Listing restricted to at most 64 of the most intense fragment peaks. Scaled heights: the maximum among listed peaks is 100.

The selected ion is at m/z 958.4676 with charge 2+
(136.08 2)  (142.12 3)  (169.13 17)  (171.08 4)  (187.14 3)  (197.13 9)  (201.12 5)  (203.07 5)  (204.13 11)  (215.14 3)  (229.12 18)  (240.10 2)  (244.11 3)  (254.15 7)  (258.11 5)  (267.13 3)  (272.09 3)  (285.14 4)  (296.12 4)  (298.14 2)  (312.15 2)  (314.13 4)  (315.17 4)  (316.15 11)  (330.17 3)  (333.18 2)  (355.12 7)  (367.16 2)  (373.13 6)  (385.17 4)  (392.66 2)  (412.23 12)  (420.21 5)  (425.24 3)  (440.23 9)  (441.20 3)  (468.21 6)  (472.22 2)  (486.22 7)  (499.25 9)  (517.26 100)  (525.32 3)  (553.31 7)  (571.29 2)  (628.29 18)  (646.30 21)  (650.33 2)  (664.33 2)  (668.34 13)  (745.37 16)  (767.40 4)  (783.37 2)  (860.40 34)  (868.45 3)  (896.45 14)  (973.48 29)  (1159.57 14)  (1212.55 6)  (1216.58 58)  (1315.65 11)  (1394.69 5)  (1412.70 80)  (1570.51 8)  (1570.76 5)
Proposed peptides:
  LDSSTPVGWIDVEPSEGK: very strong
PTMs: none; Elemental formula: C84H130N20O31; Calculated monoisotopic mass: 1914.9211 Da; Backbone bonds with an ion: 14 of 17; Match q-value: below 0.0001; Protein match: Lupus la ribonucleoprotein, putative (C4QIH2); Position in protein: 275-292; Species: Schistosoma mansoni; Precursor neutral mass: 1914.921 Da
Matched peaks: y2 +GK = 204.13, y3 +E = 333.18, y4 +S = 420.21, y5 +P = 517.26, y6 +E = 646.30, y7 +V = 745.37, y8 +D = 860.40, y9 +I = 973.48, y10 +W = 1159.57, y11 +G = 1216.58, y12 +V = 1315.65, y13 +P = 1412.70, b2 +LD = 229.12, b3 +S = 316.15, y3-H2O = 315.17, y5-H2O = 499.25, y6-H2O = 628.29, y13-H2O = 1394.69, b3-H2O = 298.14, b4-H2O = 385.17, b5-H2O = 486.22, a2 = 201.12, internal-PV-CO = 169.13, internal-PV = 197.13, internal-DS = 203.07, internal-GW = 244.11, internal-PVG = 254.15, internal-EPS-H2O = 296.12, internal-EPS = 314.13, internal-PVGW = 440.23, internal-DVEP = 441.20, internal-GWID = 472.22, internal-PVGWI = 553.31, internal-PVGWID = 668.34

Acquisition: The sample analysed here came from Schistosoma mansoni. Conditions of this sample: material: esophageal fragment of adult worm; time: adult, 45 days after mouse infection. Proteolytic enzyme: trypsin. Source instrument: Q Exactive HF.